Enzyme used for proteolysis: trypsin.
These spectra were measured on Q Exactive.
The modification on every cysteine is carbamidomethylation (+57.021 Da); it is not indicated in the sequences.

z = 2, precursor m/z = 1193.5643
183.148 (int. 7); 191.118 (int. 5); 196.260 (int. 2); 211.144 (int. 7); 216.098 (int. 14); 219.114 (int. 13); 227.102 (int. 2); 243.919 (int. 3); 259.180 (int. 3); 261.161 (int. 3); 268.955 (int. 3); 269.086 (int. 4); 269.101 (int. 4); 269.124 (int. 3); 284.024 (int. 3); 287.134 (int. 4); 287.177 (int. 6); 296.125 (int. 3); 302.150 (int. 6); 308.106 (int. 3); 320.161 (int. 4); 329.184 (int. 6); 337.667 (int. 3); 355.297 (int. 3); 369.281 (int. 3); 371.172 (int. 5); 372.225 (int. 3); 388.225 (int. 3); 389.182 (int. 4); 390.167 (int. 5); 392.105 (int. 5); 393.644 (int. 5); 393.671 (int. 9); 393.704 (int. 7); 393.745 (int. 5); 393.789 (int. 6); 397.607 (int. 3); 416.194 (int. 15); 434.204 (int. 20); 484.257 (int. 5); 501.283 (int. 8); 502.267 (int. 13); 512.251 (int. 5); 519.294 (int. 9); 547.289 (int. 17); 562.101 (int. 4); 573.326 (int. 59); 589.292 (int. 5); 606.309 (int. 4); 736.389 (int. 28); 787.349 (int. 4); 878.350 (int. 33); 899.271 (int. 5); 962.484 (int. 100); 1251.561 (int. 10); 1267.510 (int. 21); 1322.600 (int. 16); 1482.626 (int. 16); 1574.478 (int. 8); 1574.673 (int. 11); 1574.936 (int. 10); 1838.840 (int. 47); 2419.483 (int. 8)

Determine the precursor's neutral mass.
By the relation M = (m/z − 1.00728) × 2, M is 2385.114 Da.

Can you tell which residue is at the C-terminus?
K, lysine.

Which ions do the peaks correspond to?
{"573.326": "y5", "736.389": "y6", "962.484": "y8", "1251.561": "y10", "1322.600": "y11", "1482.626": "y12", "219.114": "b2", "320.161": "b3", "434.204": "b4", "547.289": "b5", "302.150": "b3-H2O", "416.194": "b4-H2O", "191.118": "a2", "519.294": "a5", "183.148": "int. IP-CO", "211.144": "int. IP", "216.098": "int. TN", "227.102": "int. EP", "261.161": "int. LF", "269.124": "int. ATN-H2O", "287.134": "int. ATN", "308.106": "int. FC", "329.184": "int. TNI", "390.167": "int. PEY", "392.105": "int. CAC"}

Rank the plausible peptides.
FATNIPLFCACEPEYPESLK, 99%

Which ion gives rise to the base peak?
The ion observed at m/z 962.484 is y8. It represents the last 8 residues (PEYPESLK), charge 1+.

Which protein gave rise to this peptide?
chorismate mutase (aroH, A0A0B7GZ85, Treponema phagedenis), residues 69 to 88.